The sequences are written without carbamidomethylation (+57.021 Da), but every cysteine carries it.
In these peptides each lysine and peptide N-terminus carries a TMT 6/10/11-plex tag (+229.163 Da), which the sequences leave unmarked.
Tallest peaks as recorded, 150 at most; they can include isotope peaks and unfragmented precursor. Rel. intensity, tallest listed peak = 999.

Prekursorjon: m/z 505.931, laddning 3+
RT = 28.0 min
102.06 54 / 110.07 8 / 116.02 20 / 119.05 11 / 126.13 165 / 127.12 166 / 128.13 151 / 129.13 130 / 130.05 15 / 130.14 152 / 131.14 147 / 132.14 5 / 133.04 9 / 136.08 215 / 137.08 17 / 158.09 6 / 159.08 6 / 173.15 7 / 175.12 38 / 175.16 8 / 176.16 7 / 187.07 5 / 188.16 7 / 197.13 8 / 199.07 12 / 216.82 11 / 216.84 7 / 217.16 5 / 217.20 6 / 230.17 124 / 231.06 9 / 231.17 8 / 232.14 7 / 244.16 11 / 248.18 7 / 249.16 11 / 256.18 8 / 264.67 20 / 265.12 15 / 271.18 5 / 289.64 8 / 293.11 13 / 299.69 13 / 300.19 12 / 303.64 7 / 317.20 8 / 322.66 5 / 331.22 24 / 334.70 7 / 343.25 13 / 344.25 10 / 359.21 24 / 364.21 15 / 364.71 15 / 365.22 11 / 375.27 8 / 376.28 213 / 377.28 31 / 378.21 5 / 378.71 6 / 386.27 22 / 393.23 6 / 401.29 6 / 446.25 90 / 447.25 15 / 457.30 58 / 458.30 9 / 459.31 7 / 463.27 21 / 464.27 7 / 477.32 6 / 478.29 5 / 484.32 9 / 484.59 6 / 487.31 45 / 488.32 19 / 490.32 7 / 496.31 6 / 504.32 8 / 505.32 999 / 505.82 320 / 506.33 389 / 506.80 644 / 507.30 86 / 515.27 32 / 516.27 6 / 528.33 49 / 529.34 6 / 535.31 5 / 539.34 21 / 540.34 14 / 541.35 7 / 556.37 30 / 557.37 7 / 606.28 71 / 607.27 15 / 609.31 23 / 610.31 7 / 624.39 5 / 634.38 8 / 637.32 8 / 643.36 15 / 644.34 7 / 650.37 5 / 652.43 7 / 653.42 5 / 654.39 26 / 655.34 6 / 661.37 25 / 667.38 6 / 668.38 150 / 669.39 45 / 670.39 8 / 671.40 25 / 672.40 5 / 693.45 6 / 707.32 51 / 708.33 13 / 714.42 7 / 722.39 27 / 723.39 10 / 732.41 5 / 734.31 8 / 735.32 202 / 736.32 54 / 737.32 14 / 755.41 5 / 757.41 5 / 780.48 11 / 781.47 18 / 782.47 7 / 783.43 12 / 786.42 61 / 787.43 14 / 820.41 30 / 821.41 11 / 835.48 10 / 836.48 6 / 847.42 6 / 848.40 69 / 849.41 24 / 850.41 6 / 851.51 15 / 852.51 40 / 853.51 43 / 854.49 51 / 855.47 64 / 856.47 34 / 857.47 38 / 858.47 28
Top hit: TN[Deamidated]CELYEK [almost certain, 99%]
Monoisotopic mass: 1514.7692 Da
Explained intensity: 40%
Source protein: Albumin (Alb, P02770)
Location: 414-421
Organism: Rattus norvegicus
Residues the ladder does not order: Y6-E7
Labelled peaks: {"102.06": "immonium E", "126.13": "reporter", "127.12": "reporter", "128.13": "reporter", "129.13": "reporter", "130.14": "reporter", "131.14": "reporter", "132.14": "reporter iso1", "133.04": "immonium C(cam)", "136.08": "immonium Y", "137.08": "immonium Y iso1", "230.17": "cleaved tag", "231.17": "cleaved tag iso1", "244.16": "y2-H2O++", "265.12": "internal YE-CO", "293.11": "internal YE", "331.22": "b1", "334.70": "y3++", "376.28": "y1", "377.28": "y1 iso1", "446.25": "b2", "447.25": "b2 iso1", "487.31": "y2-H2O", "488.32": "y2-H2O iso1", "606.28": "b3", "650.37": "y3-H2O", "668.38": "y3", "669.39": "y3 iso1", "670.39": "y3 iso2", "707.32": "a4", "708.33": "a4 iso1", "735.32": "b4", "736.32": "b4 iso1", "737.32": "b4 iso2", "781.47": "y4", "782.47": "y4 iso1", "820.41": "a5", "821.41": "a5 iso1", "848.40": "b5", "849.41": "b5 iso1", "850.41": "b5 iso2"}

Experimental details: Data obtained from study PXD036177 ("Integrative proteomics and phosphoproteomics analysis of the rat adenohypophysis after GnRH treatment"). Sample from Rattus norvegicus. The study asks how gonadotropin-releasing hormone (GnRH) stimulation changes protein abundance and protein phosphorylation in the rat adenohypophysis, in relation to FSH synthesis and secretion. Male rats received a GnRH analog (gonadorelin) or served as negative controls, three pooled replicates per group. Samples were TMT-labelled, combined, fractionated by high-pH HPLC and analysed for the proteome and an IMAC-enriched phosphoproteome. enzyme=trypsin. Spectra were acquired by HCD fragmentation; the instrument was Q Exactive HF.